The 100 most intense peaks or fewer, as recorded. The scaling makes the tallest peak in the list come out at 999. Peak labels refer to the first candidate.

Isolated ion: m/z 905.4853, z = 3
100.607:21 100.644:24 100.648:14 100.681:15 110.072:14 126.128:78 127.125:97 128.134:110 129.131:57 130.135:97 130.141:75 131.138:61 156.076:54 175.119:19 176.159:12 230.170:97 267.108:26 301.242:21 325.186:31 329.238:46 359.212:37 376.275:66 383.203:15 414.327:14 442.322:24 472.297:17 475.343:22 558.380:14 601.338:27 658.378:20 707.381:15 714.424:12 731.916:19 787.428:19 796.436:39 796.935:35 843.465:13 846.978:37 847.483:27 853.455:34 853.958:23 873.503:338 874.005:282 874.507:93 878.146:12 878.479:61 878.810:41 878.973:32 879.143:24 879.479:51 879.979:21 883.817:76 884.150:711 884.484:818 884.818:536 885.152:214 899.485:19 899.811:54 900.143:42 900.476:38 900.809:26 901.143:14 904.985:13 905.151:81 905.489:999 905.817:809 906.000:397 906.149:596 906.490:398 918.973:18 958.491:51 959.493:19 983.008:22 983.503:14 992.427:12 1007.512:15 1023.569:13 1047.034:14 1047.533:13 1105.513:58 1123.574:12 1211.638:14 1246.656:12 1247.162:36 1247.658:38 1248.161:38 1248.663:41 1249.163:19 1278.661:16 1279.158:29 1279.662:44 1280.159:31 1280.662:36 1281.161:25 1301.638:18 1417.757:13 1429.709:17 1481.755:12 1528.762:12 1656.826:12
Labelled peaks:
126.128	reporter
127.125	reporter
128.134	reporter
129.131	reporter
130.135	reporter
130.141	reporter
131.138	reporter
230.170	whole tag
359.212	b1
376.275	y1
472.297	b2
475.343	y2
558.380	y3-CH4SO
601.338	b3
658.378	b7^2
714.424	b4
731.916	b8^2
787.428	b9-H2O^2
796.436	b9^2
796.935	b9^2 iso1
843.465	b5
853.455	b10^2
853.958	b10^2 iso1
884.150	precursor-CH4SO^3
884.484	precursor-CH4SO^3 iso1
884.818	precursor-CH4SO^3 iso2
885.152	precursor-CH4SO^3 iso3
899.485	precursor-H2O^3
899.811	precursor-NH3^3
900.143	precursor-NH3^3 iso1
900.476	precursor-NH3^3 iso2
900.809	precursor-NH3^3 iso3
918.973	b11^2
958.491	b6
959.493	b6 iso1
983.008	b13^2
983.503	b13^2 iso1
1047.034	b14^2
1047.533	b14^2 iso1
1123.574	y8
Top candidate: [TMT6plex]-EIELEDK[TMT6plex]FENMGAQM[Oxidation]VK[TMT6plex] - high, 99%
Modified residues: a TMT 6/10/11-plex tag on the N-terminus, a TMT 6/10/11-plex tag on K7, oxidation on M15 and a TMT 6/10/11-plex tag on K17
Molecular formula: C110[13C]12H199N24[15N]3O37S2
Precursor mass error: +2.4 ppm
Share of listed intensity explained: 41%
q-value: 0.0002
From protein: Chaperonin GroEL (groL, A0A6P1ZMB9)
Organism: Oceanidesulfovibrio marinus
Neutral mass: 2713.434 Da
Order not fixed by the main ion series: G12-A13

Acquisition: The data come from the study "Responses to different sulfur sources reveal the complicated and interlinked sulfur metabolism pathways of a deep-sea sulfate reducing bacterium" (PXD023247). Sample source (organism): Oceanidesulfovibrio marinus. Protease for the digest: trypsin. Spectra were acquired by HCD fragmentation; the instrument was Q Exactive Plus.